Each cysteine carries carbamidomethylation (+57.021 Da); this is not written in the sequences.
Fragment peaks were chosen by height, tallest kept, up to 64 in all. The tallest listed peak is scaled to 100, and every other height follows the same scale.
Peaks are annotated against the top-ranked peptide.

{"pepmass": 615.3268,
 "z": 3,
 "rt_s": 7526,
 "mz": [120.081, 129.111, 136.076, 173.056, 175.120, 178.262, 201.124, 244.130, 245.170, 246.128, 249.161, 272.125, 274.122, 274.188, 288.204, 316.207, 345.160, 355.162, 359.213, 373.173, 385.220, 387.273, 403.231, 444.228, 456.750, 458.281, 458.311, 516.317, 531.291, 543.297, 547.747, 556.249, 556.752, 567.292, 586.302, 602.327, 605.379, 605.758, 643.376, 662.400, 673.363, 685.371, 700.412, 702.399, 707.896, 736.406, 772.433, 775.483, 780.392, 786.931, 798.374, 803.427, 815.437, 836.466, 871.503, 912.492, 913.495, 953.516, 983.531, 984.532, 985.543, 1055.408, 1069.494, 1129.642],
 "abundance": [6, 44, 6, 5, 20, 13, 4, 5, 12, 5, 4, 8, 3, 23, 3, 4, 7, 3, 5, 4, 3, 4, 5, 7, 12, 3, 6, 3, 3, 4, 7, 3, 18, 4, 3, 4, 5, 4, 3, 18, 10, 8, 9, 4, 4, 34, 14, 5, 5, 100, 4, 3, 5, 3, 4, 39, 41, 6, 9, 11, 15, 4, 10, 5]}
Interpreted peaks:
m/z 120.081: imm F
m/z 173.056: b2
m/z 175.120: y1
m/z 244.130: a3
m/z 272.125: b3
m/z 288.204: y2
m/z 355.162: b4-18
m/z 373.173: b4
m/z 387.273: y3
m/z 458.311: y4
m/z 605.379: y5
m/z 643.376: y12^2
m/z 662.400: y6
m/z 707.896: y13^2
m/z 736.406: y14^2
m/z 775.483: y7
m/z 786.931: y15^2
m/z 836.466: y16^2
m/z 1069.494: b11
m/z 1129.642: y11
Sequences that fit:
1) DGVTGERPAGEIGFAVLR (confident)
Modifications: none
Monoisotopic mass: 1842.9588 Da
Precursor error: -0.1 ppm
Intensity explained: 38%
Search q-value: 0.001
Protein: 4-hydroxy-tetrahydrodipicolinate reductase (dapB, Q2K721)
Taxon: Rhizobium etli

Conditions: Sample organism: Rhizobium etli CFN 42. Sample conditions: strain: CFN42; material: free-living cells; setting: free-living culture; time: 6 h growth; medium: minimal medium with ammonium chloride and succinate. Proteins were subjected to digestion with trypsin. Acquisition details: instrument LTQ, fragmentation HCD.